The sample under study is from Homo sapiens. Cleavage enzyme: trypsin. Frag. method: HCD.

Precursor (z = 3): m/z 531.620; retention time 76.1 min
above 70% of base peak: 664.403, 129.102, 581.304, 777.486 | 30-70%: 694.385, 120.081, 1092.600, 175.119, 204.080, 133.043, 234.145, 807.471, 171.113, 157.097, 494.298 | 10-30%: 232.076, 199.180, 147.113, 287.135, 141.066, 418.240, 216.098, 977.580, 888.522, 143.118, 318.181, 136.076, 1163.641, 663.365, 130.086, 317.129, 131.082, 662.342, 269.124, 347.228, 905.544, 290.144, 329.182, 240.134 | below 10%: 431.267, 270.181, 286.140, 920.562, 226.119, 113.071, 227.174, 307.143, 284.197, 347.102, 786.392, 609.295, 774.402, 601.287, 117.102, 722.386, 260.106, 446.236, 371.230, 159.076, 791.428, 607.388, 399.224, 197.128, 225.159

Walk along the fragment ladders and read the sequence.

The precursor, m/z 531.620 with charge state 3+, has neutral mass 1591.838 Da.

y-ion ladder, read starting at the C-terminus, from H2O plus a proton (19.018):
y1 175.119: +156.101 = R
y2 290.144: +115.025 = D
y3 418.240: +128.096 = K
y4 581.304: +163.064 = Y
y5 694.385: +113.081 = L/I
y6 807.471: +113.086 = L/I
y7 920.562: +113.091 = L/I
y8 977.580: +57.018 = G
y9 1092.600: +115.020 = maybe D
y10 1163.641: +71.041 = A
MH+ minus the last y ion: 429.20 = a gap, left open

b series, N-terminal end first, starting from the mass of a proton (1.007):
b2 171.113: +170.106 = a gap that fits A + V, or G + L/I (order open)
b3 270.181: +99.068 = V

Given the precursor mass, the b ion at 270.181 and the y ion at 1163.641 break bonds that are 160.03 apart: C(+57.02)

From these steps alone: (170.106 Da)VC(+57.02)A(115.020 Da)GLLLYKDR. I and L are not distinguished.

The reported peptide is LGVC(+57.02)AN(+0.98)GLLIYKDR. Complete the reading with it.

LG weighs 170.106, for the gap of 170.106.
N(+0.98) weighs 115.027, for the gap of 115.020.
The peptide's calculated mass is 1591.839 Da.

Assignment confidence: secure
Interpreted peaks: imm. C(cam) (133.043), imm. Y (136.076), a2 (143.118), b2 (171.113), y1 (175.119), b3 (270.181), int GLL (284.197), int N(+0.98)GL (286.140), y2 (290.144), int GVC(+57.02) (317.129), int C(+57.02)AN(+0.98) (347.102), int N(+0.98)GLL (399.224), y3 (418.240), y4 (581.304), y11 2+ (662.342), y5 (694.385), y6 (807.471), y7 (920.562), y8 (977.580), y9 (1092.600), y10 (1163.641)